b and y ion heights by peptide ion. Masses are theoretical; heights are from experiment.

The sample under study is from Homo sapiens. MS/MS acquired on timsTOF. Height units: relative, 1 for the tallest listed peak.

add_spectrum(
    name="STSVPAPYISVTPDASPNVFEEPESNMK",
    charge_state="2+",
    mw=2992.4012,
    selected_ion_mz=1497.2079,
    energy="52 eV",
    peak_mz=[705.324, 916.477, 1110.477, 1203.626, 1209.546, 1578.710],
    ab=[0.88, 1.00, 0.56, 0.49, 0.55, 0.70],
    annotation=["y6+", "b9+", "y9+", "b12+", "y10+", "y14+"]
)

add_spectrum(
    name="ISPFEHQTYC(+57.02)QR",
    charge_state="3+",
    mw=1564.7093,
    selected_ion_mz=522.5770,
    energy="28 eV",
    peak_mz=[303.178, 313.639, 428.193, 445.245, 463.208, 496.722, 561.243, 574.287, 626.271, 634.777, 683.304, 696.306, 726.820, 727.319, 839.405, 855.378, 992.437, 1121.479, 1268.548],
    ab=[0.07, 0.07, 0.07, 0.06, 0.12, 0.18, 0.13, 0.03, 0.27, 0.31, 1.00, 0.03, 0.45, 0.50, 0.03, 0.17, 0.08, 0.06, 0.03],
    annotation=["y2+", "y4++", "y6++", "b4+", "y3+", "y7++", "y8++", "b5+", "y4+", "y9++", "y10++", "b11++", "y11++", "y5+", "b7+", "y6+", "y7+", "y8+", "y9+"]
)

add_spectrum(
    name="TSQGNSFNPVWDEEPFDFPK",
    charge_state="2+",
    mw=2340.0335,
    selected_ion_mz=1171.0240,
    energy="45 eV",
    peak_mz=[244.166, 391.234, 488.210, 506.261, 575.242, 653.329, 722.310, 750.382, 836.353, 879.425, 1008.467, 1032.474, 1123.494, 1218.554, 1309.573, 1408.642, 1462.623, 1505.695, 1619.738],
    ab=[0.62, 0.43, 0.39, 0.59, 0.15, 0.21, 0.47, 1.00, 0.42, 0.18, 0.37, 0.36, 0.19, 0.27, 0.32, 0.28, 0.26, 0.20, 0.32],
    annotation=["y2+", "y3+", "b5+", "y4+", "b6+", "y5+", "b7+", "y6+", "b8+", "y7+", "y8+", "b10+", "y9+", "b11+", "y10+", "y11+", "b13+", "y12+", "y13+"]
)